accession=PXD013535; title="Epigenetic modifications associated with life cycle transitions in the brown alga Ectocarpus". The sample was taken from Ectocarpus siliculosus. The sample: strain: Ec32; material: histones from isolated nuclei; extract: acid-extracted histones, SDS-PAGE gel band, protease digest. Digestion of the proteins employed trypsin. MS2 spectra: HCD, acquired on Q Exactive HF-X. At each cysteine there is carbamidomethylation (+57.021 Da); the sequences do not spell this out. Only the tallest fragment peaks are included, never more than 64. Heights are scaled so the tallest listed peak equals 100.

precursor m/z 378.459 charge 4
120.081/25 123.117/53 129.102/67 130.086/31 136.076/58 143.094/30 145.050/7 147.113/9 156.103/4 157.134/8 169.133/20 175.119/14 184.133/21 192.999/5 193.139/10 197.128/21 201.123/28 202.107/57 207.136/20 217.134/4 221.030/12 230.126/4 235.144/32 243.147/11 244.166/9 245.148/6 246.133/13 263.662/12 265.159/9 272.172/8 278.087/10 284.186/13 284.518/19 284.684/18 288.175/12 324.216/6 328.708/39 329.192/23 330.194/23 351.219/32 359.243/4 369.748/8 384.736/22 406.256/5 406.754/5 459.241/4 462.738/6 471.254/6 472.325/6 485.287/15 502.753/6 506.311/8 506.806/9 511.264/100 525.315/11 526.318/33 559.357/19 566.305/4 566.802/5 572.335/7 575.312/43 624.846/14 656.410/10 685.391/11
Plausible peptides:
#1 VYVKPFSDRFPR: 0.99
Formula: C72H107N19O17
Bonds covered: 8 of 11
Protein match: Uncharacterized protein (Esi_0333_0009, D7FXU9)
Protein's organism: Ectocarpus siliculosus
Stretches of unproven order: F6-D8, R9-F10
What each peak is: 120.08 is immonium F, 136.08 is immonium Y, 175.12 is y1, 235.14 is a2, 272.17 is y2, 288.18 is y4 2+, 462.74 is y7 2+, 471.25 is y11 3+, 502.75 is y8-NH3 2+, 511.26 is y8 2+, 566.31 is y9-H2O 2+, 566.80 is y9-NH3 2+, 575.31 is y9 2+, 624.85 is y10 2+